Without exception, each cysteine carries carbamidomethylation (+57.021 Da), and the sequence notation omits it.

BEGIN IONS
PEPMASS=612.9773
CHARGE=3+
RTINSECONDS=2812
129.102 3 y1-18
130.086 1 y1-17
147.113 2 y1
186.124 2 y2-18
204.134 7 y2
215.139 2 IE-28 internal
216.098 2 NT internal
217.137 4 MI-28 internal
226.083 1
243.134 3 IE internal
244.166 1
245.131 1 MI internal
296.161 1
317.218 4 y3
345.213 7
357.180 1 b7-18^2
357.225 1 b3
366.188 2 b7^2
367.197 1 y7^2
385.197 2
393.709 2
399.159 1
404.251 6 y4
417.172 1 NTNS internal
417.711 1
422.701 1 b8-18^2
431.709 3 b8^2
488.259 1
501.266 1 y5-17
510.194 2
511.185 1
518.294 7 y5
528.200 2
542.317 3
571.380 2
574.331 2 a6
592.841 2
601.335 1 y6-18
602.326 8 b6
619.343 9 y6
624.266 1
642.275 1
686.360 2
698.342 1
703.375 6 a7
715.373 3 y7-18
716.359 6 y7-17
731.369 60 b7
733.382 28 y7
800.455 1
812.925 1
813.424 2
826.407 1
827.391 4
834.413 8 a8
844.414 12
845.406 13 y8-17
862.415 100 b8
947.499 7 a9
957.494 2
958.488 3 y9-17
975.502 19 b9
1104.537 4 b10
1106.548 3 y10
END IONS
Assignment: SLRSSAEMIENTNSLGK
Chance of being right: 99%
Error: +2.9 ppm
Explained intensity: 85%
Taxon: Homo sapiens
Stretches of unproven order: S1-R3, S4-A6

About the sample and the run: The biological material was derived from Homo sapiens. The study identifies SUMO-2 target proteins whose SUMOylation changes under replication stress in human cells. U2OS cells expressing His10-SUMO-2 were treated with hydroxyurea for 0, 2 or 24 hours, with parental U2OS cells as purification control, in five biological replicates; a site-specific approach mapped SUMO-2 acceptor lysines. Sample details: strain: U2OS; treatment: untreated; time: 0 h; extract: His10-SUMO-2 conjugate purification (denaturing). Protease for the digest: trypsin. Precursors were fragmented using HCD.